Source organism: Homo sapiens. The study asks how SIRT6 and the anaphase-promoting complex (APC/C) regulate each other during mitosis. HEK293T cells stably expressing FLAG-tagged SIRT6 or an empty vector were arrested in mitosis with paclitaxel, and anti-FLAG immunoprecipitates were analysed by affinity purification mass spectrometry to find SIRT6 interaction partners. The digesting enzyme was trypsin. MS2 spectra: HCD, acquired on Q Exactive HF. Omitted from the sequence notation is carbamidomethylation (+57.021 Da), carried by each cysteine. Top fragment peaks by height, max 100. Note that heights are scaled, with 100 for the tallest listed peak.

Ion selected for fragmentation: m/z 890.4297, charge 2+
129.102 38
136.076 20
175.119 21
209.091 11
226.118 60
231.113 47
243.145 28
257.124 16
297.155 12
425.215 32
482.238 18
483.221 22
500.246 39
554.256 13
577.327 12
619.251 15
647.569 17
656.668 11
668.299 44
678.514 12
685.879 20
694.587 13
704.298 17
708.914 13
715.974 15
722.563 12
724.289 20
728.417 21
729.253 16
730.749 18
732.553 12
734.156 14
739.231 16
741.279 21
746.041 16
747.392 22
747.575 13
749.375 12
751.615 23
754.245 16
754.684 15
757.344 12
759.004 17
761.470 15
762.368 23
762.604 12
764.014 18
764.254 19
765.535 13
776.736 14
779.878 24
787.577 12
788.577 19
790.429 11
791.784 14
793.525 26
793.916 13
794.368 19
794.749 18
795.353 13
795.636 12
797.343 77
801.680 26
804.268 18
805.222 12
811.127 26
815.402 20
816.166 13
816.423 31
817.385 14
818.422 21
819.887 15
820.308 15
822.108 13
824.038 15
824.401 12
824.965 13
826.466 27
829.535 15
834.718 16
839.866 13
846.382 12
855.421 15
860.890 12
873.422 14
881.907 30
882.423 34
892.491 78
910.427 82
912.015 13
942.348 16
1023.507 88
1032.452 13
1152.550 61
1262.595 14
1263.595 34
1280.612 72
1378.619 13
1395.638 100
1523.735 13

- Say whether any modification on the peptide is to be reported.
  No, there is none to report.

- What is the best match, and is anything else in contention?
  1. AANKDQELIENESYR (very strong)

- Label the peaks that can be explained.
  175.119 (y1) | 425.215 (y3) | 554.256 (y4) | 668.299 (y5) | 797.343 (y6) | 910.427 (y7) | 1023.507 (y8) | 1152.550 (y9) | 1280.612 (y10) | 1395.638 (y11) | 1523.735 (y12) | 762.368 (y12^2) | 257.124 (b3) | 500.246 (b5) | 757.344 (b7) | 1262.595 (y10-H2O) | 1263.595 (y10-NH3) | 1378.619 (y11-NH3) | 482.238 (b5-H2O) | 483.221 (b5-NH3) | 794.368 (b14-H2O^2) | 881.907 (precursor-NH3^2) | 136.076 (immonium Y)

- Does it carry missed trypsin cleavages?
  The number of missed sites is 1: after K4.